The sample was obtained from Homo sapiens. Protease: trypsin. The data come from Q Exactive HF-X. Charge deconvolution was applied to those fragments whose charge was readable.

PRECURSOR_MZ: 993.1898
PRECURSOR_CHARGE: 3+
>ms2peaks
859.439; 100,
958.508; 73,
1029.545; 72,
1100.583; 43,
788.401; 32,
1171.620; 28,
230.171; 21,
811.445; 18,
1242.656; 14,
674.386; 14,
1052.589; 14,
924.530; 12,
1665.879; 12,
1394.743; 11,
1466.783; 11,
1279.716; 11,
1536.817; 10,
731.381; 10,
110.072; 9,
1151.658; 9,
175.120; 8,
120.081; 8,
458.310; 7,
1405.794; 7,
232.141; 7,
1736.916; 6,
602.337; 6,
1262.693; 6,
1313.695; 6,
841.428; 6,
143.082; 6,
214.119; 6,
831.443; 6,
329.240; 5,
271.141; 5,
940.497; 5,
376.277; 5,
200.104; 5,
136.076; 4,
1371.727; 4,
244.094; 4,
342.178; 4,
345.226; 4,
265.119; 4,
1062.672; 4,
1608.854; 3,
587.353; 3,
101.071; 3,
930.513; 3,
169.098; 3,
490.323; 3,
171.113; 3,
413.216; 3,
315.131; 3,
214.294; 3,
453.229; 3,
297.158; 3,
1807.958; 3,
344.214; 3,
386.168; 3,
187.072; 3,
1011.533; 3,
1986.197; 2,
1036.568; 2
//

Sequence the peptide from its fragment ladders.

Precursor (3+) at m/z 993.1898: neutral mass 2976.548 Da.

The y-ion series, read from the C-terminus, with a start of 19.018 (water plus a proton):
y1 175.120: +156.102 = R
y2 232.141: +57.021 = G
y3 345.226: +113.085 = L/I
y4 458.310: +113.084 = L/I
y5 587.353: +129.043 = E
y6 674.386: +87.033 = S
y7 811.445: +137.059 = H
y8 924.530: +113.085 = L/I
y9 1052.589: +128.059 = Q
y10 1151.658: +99.069 = V
y11 1279.716: +128.058 = Q
y12 1394.743: +115.027 = D
y14 1536.817: +142.074 = tentatively A + A
MH+ - last y ion: 1440.74 = a stretch that the mass alone does not identify

Start at 1.007 (a proton) and follow the b series from the N-terminus:
b1 329.240: +328.233 = V with the terminal +229.16
b 602.337: +273.097 = perhaps C(+57.02) + L/I, or S + W (order unknown)
b 731.381: +129.044 = E
b 788.401: +57.020 = G
b 859.439: +71.038 = A
b 958.508: +99.069 = V
b 1029.545: +71.037 = A
b 1100.583: +71.038 = A
b 1171.620: +71.037 = A
b 1242.656: +71.036 = A
b 1313.695: +71.039 = A

Given the precursor mass, the b ion at 1313.695 and the y ion at 1536.817 break bonds that are 128.05 apart: perhaps Q, or A + G (order unknown)

These steps get as far as (+229.16)-V[gap 273.097]EGAVAAAAA[gap 128.05][gap 142.074]DQVQLHSELLGR, leaving the gaps open. Mass does not tell L from I, so L stands for either.

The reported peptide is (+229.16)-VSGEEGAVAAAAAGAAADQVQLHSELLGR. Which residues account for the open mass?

273.097 Da is SGE, whose residues add up to 273.096.
128.05 Da is GA, whose residues add up to 128.059.
142.074 Da is AA, whose residues add up to 142.074.
Total: 2976.547 Da calculated, 2976.548 Da from the precursor.

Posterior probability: 0.99
Marked peaks: 101.071 -> immonium Q, 110.072 -> immonium H, 143.082 -> internal AA, 171.113 -> internal AV, 175.120 -> y1, 187.072 -> internal GE, 200.104 -> internal AAG, 214.119 -> internal AAA, 230.171 -> tag ion, 232.141 -> y2, 244.094 -> internal DQ, 271.141 -> internal AAAG, 315.131 -> internal ADQ, 329.240 -> b1, 345.226 -> y3, 386.168 -> internal AADQ, 458.310 -> y4, 587.353 -> y5, 602.337 -> b4, 674.386 -> y6, 731.381 -> b5, 788.401 -> b6, 811.445 -> y7, 831.443 -> a7, 841.428 -> b7-H2O, 859.439 -> b7, 924.530 -> y8, 930.513 -> a8, 940.497 -> b8-H2O, 958.508 -> b8, 1011.533 -> b9-H2O, 1029.545 -> b9, 1052.589 -> y9, 1100.583 -> b10, 1151.658 -> y10, 1171.620 -> b11, 1242.656 -> b12, 1262.693 -> y11-NH3, 1279.716 -> y11, 1313.695 -> b13, 1394.743 -> y12, 1536.817 -> y14